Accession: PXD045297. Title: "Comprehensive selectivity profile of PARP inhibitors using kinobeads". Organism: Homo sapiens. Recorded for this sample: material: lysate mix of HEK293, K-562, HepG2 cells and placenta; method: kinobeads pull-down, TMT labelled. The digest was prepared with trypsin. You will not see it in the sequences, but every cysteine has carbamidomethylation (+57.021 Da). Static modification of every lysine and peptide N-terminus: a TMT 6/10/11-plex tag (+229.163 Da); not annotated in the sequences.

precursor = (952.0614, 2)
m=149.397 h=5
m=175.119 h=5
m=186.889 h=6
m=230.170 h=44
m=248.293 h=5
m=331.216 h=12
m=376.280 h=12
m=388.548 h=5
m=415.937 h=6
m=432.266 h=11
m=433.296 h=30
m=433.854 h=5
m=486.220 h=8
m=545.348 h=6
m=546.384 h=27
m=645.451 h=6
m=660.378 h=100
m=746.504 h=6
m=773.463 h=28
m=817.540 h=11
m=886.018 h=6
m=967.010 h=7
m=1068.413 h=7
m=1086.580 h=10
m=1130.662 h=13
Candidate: TTIDLPTDATVIGK (0.99)
Modifications: only the fixed ones
Formula: C79[13C]8H149N17[15N]2O27
Calculated monoisotopic mass: 1902.1079 Da
Matched intensity: 85%
From protein: C2 domain-containing protein 5 (C2CD5, Q86YS7)
Location: 497-510
Species: Homo sapiens
Precursor neutral mass: 1902.108 Da
Specificity: one end was not made by the enzyme
Order taken from the database: P6-D8
What each peak is:
| m/z | ion |
|---|---|
| 230.17 | intact tag |
| 331.22 | b1 |
| 376.28 | y1 |
| 432.27 | b2 |
| 433.30 | y2 |
| 486.22 | internal PTDAT |
| 545.35 | b3 |
| 546.38 | y3 |
| 645.45 | y4 |
| 660.38 | b4 |
| 746.50 | y5 |
| 773.46 | b5 |
| 817.54 | y6 |
| 1086.58 | b8 |
| 1130.66 | y9 |